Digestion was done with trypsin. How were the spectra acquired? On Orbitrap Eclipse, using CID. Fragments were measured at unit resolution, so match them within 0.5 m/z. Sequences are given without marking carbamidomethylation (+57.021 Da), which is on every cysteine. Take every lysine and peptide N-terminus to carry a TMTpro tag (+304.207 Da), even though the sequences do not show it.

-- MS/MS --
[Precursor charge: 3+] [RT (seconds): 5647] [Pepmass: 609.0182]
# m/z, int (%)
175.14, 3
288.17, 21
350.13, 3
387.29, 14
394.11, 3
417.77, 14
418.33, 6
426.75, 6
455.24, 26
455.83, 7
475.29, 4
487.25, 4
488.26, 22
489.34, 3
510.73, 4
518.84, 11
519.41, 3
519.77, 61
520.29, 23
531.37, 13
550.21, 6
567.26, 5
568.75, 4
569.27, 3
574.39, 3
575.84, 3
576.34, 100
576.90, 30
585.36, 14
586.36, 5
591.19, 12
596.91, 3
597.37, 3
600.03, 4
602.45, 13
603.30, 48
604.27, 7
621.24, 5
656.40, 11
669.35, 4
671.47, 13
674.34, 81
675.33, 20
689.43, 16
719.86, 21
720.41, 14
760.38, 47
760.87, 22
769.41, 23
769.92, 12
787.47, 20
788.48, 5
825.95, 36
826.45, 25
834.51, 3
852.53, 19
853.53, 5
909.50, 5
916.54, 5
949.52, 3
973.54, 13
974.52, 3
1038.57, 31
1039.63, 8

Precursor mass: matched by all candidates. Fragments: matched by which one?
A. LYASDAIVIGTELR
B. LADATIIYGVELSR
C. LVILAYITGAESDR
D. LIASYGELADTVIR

D.

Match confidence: 0.99
Peak assignments: 175.14 y1; 288.17 y2; 387.29 y3; 418.33 b1; 455.24 b6²⁺; 487.25 y9²⁺; 488.26 y4; 489.34 y4 M+1; 510.73 b7-H2O²⁺; 519.77 b7²⁺; 531.37 b2; 568.75 y10²⁺; 574.39 a3; 576.34 b8²⁺; 585.36 y5-H2O; 602.45 b3; 603.30 y5; 604.27 y5 M+1; 656.40 y6-H2O; 669.35 b10²⁺; 671.47 b4-H2O; 674.34 y6; 675.33 y6 M+1; 689.43 b4; 719.86 b11²⁺; 760.38 b12-H2O²⁺; 769.92 b12²⁺; 787.47 y7; 788.48 y7 M+1; 825.95 b13²⁺; 834.51 b5-H2O; 852.53 b5; 853.53 b5 M+1; 909.50 b6; 916.54 y8; 973.54 y9; 974.52 y9 M+1; 1038.57 b7; 1039.63 b7 M+1